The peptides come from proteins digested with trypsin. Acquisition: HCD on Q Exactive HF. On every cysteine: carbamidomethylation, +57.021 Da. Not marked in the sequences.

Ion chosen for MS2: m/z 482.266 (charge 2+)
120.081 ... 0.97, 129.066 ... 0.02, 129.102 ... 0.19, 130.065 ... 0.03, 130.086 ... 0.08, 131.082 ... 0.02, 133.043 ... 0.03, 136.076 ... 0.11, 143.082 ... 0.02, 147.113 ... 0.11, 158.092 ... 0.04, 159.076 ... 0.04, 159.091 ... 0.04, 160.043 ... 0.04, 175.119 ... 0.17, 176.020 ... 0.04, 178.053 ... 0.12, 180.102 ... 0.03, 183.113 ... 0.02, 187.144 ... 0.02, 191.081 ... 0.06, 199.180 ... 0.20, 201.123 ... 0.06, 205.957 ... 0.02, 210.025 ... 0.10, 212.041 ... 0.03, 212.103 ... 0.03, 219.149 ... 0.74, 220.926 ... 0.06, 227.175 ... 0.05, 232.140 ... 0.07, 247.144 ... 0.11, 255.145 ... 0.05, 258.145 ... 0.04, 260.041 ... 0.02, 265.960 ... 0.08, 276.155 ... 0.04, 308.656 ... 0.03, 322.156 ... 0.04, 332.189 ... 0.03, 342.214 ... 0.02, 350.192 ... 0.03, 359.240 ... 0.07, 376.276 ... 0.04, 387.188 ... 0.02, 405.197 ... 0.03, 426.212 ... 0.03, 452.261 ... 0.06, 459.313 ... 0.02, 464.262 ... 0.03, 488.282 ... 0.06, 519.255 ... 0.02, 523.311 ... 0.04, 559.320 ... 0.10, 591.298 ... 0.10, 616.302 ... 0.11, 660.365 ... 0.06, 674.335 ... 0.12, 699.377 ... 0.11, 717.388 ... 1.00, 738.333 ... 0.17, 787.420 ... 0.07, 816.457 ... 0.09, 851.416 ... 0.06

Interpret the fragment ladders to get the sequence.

Precursor at m/z 482.266 and 2+, hence neutral mass 962.517 Da.

From a start of water plus a proton (19.018), the y ions read from the C-terminal end:
y1 175.119: +156.101 = R
y3 359.240: +184.121 = maybe A + L/I; order not shown
y4 488.282: +129.042 = E
y5 559.320: +71.038 = A
y6 660.365: +101.045 = T
y7 717.388: +57.023 = G
y8 816.457: +99.069 = V
How far from the last y ion to MH+? 147.07 = F

From these steps alone: FVGTAE(184.121 Da)R.

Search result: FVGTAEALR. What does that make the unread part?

AL accounts for the 184.121 gap (calc. 184.121).
Whole peptide: calculated 962.519 Da, measured 962.517.

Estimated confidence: 0.99
Fragment assignments:
- immonium F, 120.08
- int. GT-CO, 131.08
- y(1)-NH3, 158.09
- int. GT, 159.08
- y(1), 175.12
- a(2), 219.15
- b(2), 247.14
- int. VGT, 258.15
- y(3)-NH3, 342.21
- y(7)-H2O²⁺, 350.19
- y(3), 359.24
- y(4), 488.28
- y(5), 559.32
- y(6), 660.37
- y(7)-H2O, 699.38
- y(7), 717.39
- y(8), 816.46